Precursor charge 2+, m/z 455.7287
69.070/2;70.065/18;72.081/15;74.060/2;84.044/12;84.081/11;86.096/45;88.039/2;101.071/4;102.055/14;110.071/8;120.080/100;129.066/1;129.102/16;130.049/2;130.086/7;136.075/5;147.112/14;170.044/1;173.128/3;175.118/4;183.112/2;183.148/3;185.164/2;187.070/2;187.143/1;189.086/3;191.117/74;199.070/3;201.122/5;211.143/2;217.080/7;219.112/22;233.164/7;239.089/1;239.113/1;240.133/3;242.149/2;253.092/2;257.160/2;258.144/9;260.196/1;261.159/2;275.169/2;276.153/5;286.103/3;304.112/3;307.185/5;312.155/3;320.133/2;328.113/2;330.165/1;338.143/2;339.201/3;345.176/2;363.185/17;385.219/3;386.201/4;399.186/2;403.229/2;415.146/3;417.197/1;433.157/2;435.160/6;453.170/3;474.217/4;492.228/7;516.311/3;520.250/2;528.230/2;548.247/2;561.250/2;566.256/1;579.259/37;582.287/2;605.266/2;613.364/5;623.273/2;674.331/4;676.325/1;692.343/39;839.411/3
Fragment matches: 147.112: y1 +K, 276.153: y2 +E, 363.185: y3 +S, 492.228: y4 +E, 579.259: y5 +S, 692.343: y6 +L, 839.411: y7 +F, 219.112: b2 +AF, 129.102: y1-H2O, 130.086: y1-NH3, 258.144: y2-H2O, 345.176: y3-H2O, 474.217: y4-H2O, 561.250: y5-H2O, 674.331: y6-H2O, 191.117: a2, 173.128: internal LS-CO, 183.112: internal LS-H2O, 189.086: internal SE-CO, 199.070: internal SE-H2O, 201.122: internal LS, 217.080: internal SE, 233.164: internal FL-CO, 261.159: internal FL, 286.103: internal SES-H2O, 304.112: internal SES, 312.155: internal LSE-H2O, 330.165: internal LSE, 417.197: internal LSES, 433.157: internal SESE, 84.044: E-H2O immonium, 84.081: K-NH3 immonium, 86.096: L/I immonium, 102.055: E immonium, 120.080: F immonium
Ranking:
1. AFLSESEK (0.99)
Modified residues: none
Elemental formula: C40H63N9O15
Monoisotopic mass: 909.4444 Da
Intensity explained: 77%
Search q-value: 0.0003
Order not shown by the fragments: none

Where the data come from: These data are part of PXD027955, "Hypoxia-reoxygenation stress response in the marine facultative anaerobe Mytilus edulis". Sampled organism(s): Mytilus edulis. Enzyme: trypsin. Instrument of acquisition: Q Exactive.